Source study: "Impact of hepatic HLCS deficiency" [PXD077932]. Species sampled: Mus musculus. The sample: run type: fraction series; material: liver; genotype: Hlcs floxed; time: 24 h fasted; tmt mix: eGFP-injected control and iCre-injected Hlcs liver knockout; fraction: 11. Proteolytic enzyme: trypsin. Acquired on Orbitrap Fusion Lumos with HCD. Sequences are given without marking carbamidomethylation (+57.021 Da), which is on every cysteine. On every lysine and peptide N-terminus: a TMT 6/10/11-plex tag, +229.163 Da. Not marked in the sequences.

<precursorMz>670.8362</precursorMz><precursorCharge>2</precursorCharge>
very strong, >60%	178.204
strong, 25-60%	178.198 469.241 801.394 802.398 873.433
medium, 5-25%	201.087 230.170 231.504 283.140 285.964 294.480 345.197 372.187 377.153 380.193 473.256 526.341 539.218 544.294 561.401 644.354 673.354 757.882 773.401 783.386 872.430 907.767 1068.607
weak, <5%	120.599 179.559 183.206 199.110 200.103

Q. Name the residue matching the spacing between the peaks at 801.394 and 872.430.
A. gap=71.036; residue=alanine (A); residue mass=71.037

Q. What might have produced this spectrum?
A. DQAQEAPPGQA
Confidence in the match: confident

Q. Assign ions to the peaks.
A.
  469.241 y5
  801.394 b5
  372.187 y4
  473.256 b2
  380.193 int PPGQ
  773.401 a5
  283.140 int PGQ
  345.197 b1
  544.294 b3
  230.170 intact tag
  872.430 b6
  201.087 y2-17
  783.386 b5-18
  200.103 y2-18